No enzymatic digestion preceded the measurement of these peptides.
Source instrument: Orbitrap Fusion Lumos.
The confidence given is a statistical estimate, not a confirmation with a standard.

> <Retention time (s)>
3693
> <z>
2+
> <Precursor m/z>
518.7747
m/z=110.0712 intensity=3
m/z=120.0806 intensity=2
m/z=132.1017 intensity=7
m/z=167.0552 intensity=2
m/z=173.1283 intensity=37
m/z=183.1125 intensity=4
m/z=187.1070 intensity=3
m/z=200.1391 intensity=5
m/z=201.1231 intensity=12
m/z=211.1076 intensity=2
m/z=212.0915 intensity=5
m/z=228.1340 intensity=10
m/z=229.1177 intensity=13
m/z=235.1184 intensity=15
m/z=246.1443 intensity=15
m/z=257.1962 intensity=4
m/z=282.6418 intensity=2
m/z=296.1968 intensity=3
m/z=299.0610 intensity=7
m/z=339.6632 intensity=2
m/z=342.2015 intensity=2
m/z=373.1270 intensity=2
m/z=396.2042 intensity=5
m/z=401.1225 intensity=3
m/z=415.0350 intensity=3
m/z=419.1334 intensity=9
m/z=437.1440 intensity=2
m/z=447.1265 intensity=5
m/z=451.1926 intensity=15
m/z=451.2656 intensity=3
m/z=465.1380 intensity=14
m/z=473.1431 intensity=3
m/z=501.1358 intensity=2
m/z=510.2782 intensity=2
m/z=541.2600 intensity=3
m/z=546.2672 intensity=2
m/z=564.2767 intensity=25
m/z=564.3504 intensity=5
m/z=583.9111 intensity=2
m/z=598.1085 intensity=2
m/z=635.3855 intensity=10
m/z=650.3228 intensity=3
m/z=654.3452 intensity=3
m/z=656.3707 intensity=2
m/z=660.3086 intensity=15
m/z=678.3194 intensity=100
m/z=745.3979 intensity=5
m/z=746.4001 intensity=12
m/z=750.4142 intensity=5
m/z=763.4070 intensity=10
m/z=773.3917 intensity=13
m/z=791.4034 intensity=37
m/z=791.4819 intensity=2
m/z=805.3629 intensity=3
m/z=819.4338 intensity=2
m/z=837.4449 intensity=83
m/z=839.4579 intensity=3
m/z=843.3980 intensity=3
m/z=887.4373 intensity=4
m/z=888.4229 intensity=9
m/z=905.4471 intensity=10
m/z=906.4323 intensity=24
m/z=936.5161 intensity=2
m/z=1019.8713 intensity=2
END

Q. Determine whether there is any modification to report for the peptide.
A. Negative.

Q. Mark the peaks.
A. 678.3194 -> b6 | 791.4034 -> b7 | 564.2767 -> b5 | 660.3086 -> b6-H2O | 451.1926 -> b4 | 235.1184 -> b2 | 246.1443 -> y2 | 229.1177 -> y2-NH3 | 773.3917 -> b7-H2O | 228.1340 -> y2-H2O | 905.4471 -> b8 | 763.4070 -> a7 | 888.4229 -> b8-NH3 | 132.1017 -> y1 | 396.2042 -> b7 2+ | 887.4373 -> b8-H2O | 650.3228 -> a6 | 654.3452 -> int. PTDINI | 541.2600 -> int. PTDIN | 110.0712 -> immonium H | 546.2672 -> b5-H2O | 342.2015 -> y3-NH3 | 282.6418 -> b5 2+ | 339.6632 -> b6 2+

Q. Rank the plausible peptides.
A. HPTDININL
Posterior probability: 99%